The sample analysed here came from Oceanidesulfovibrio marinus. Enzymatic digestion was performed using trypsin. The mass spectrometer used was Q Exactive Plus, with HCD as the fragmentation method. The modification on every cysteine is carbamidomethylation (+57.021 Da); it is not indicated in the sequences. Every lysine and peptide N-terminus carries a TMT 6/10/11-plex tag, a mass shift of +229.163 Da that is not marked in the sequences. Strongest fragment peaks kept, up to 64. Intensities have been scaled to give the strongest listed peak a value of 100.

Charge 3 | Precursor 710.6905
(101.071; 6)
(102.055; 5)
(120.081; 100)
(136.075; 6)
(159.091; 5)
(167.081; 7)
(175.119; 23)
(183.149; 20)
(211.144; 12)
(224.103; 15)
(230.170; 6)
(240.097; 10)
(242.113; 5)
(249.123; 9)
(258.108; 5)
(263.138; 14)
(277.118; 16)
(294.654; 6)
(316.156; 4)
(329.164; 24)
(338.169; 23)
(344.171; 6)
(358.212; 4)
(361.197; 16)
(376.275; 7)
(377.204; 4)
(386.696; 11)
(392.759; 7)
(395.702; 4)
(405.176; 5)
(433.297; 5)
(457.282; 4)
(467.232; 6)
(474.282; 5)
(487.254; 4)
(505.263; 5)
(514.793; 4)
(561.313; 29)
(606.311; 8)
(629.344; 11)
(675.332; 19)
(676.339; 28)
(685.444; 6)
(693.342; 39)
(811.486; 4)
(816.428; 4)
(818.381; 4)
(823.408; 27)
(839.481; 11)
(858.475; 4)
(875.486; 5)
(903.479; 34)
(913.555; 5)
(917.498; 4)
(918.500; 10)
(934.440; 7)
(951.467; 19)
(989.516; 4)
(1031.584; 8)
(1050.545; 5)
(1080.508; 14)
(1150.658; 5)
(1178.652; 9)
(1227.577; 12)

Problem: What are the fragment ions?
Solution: 175.119 = y1 +R | 361.197 = y2 +W | 474.282 = y3 +L | 561.313 = y4 +S | 676.339 = y5 +D | 823.408 = y6 +F | 951.467 = y7 +Q | 1080.508 = y8 +E | 1227.577 = y9 +F | 377.204 = b1 +M(ox) | 505.263 = b2 +Q | 606.311 = b3 +T | 693.342 = b4 +S | 903.479 = b6 +PL | 1050.545 = b7 +F | 344.171 = y2-NH3 | 934.440 = y7-NH3 | 467.232 = y7-H2O++ | 487.254 = b2-H2O | 629.344 = b4-CH4SO | 675.332 = b4-H2O | 839.481 = b6-CH4SO | 875.486 = a6 | 183.149 = int(PL-CO) | 211.144 = int(PL) | 240.097 = int(EQ-H2O) | 249.123 = int(FE-CO) | 258.108 = int(EQ) | 277.118 = int(FE) | 358.212 = int(PLF) | 405.176 = int(FEQ) | 101.071 = immonium Q | 102.055 = immonium E | 120.081 = immonium F | 159.091 = immonium W | 230.170 = intact tag

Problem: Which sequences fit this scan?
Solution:
- M(ox)QTSPLFEQFDSLWR (99%)

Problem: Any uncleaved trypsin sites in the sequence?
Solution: No site was missed.

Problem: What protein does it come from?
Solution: Peptide chain release factor 2 (prfB, A0A6P1ZCF1), residues 9 to 23.

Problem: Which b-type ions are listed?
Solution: b1, b2, b3, b4, b6 and b7.